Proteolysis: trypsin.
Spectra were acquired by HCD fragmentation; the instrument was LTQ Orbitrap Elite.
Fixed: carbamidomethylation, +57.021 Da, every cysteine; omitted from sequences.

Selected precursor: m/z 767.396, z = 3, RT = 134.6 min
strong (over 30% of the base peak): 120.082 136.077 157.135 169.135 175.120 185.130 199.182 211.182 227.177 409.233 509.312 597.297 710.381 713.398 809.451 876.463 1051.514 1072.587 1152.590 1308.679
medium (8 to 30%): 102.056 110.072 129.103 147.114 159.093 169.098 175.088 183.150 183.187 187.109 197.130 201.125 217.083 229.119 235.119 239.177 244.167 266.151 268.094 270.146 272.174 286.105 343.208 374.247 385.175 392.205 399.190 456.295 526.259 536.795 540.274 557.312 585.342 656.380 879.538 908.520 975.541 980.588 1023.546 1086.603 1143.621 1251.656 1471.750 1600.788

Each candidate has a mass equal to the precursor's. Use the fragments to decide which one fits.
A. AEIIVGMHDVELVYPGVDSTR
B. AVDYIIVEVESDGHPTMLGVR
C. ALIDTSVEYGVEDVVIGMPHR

(C)
Matched b and y ions stand at 1 for A, 1 for B and 14 for C.

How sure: very strong, 99%
Marked peaks:
m/z 102.056: E immonium
m/z 110.072: H immonium
m/z 136.077: Y immonium
m/z 157.135: a2
m/z 169.098: internal SV-H2O
m/z 175.120: y1
m/z 185.130: b2
m/z 187.109: internal SV
m/z 199.182: internal LI-CO
m/z 201.125: internal ID-CO
m/z 217.083: internal DT
m/z 227.177: internal LI
m/z 229.119: internal ID
m/z 235.119: internal PH
m/z 392.205: y3-NH3
m/z 409.233: y3
m/z 540.274: y4
m/z 597.297: y5
m/z 710.381: y6
m/z 809.451: y7
m/z 908.520: y8
m/z 1023.546: y9
m/z 1152.590: y10
m/z 1251.656: y11
m/z 1308.679: y12
m/z 1471.750: y13
m/z 1600.788: y14